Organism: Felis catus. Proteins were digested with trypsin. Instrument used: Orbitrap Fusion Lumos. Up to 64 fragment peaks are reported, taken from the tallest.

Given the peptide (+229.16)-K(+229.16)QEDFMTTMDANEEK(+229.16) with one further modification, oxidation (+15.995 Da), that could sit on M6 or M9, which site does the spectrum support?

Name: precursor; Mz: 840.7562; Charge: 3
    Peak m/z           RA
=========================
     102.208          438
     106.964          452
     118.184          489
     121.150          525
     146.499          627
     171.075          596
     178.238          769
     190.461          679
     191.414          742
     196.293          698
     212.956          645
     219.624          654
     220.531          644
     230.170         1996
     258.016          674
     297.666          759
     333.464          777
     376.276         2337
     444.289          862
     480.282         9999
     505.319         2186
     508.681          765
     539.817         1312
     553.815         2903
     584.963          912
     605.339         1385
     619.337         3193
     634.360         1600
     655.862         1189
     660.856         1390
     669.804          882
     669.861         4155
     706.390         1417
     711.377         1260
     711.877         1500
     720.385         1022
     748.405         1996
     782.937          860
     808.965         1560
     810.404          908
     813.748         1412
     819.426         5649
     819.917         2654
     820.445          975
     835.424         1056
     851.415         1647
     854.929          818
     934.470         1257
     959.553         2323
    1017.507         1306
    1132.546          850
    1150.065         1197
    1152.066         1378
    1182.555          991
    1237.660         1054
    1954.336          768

The answer is M9, corresponding to (+229.16)-K(+229.16)QEDFMTTM(+15.99)DANEEK(+229.16). Placement on M9 fits b6^2+ at 619.337, b7^2+ at 669.861 and b6 at 1237.660; placement on M6 does not.

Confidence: almost certain
Marked peaks: 376.276 [y1], 505.319 [y2], 634.360 [y3], 748.405 [y4], 934.470 [y6], 1182.555 [y8], 959.553 [b4], 480.282 [b4^2+], 553.815 [b5^2+], 1237.660 [b6], 619.337 [b6^2+], 669.861 [b7^2+], 720.385 [b8^2+], 851.415 [b10^2+], 1017.507 [y7-CH4SO], 660.856 [b7-H2O^2+], 711.377 [b8-H2O^2+], 711.877 [b8-NH3^2+], 819.426 [precursor-CH4SO^3+], 230.170 [intact tag]